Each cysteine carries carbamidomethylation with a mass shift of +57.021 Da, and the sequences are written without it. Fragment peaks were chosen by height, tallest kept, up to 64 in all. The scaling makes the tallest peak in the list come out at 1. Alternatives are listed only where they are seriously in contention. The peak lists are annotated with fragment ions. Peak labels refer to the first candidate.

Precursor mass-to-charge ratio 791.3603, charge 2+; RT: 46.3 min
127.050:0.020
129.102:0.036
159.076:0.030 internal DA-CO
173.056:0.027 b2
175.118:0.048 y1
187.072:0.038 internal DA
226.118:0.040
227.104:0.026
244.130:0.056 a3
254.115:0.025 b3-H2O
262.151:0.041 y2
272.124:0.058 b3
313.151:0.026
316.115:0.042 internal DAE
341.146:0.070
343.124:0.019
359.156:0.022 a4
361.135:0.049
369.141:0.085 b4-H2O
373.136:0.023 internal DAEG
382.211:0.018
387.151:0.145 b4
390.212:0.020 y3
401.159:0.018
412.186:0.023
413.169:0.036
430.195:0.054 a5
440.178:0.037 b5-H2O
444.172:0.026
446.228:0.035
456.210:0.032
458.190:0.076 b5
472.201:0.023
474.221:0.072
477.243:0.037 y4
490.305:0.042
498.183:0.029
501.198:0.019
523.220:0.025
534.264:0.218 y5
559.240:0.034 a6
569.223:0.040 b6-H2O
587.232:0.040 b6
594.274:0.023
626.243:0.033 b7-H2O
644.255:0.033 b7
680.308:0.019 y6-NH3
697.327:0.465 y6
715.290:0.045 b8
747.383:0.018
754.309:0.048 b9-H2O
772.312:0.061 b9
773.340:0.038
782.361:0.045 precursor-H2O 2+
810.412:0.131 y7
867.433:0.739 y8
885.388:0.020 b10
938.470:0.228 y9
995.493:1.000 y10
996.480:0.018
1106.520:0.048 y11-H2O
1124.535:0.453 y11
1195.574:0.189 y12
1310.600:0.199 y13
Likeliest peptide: N(+0.98)GVDAEGAGIYGSQSR
Match probability: 99%
Not ruled out: none found
Mods: deamidation on N1
Formula: C64H100N20O27
Calculated monoisotopic mass: 1580.7067 Da
Precursor mass error: -0.4 ppm
Intensity explained: 86%
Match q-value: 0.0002
Protein match: Protein LHCP TRANSLOCATION DEFECT (KIW84_056041, A0A9D4WX57)
Residues: 66-81
Protein's organism: Pisum sativum
Precursor neutral mass: 1580.706 Da
Order not shown by the fragments: N1-G2

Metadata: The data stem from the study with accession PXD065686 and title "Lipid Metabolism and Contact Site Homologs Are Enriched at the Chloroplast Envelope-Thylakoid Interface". Taxonomy: Lathyrus oleraceus. Recorded for this sample: material: chloroplast membrane fraction; extract: sucrose gradient membrane fraction, in-gel tryptic digest. Protease for the digest: trypsin. Tandem mass spectra were obtained on Orbitrap Eclipse.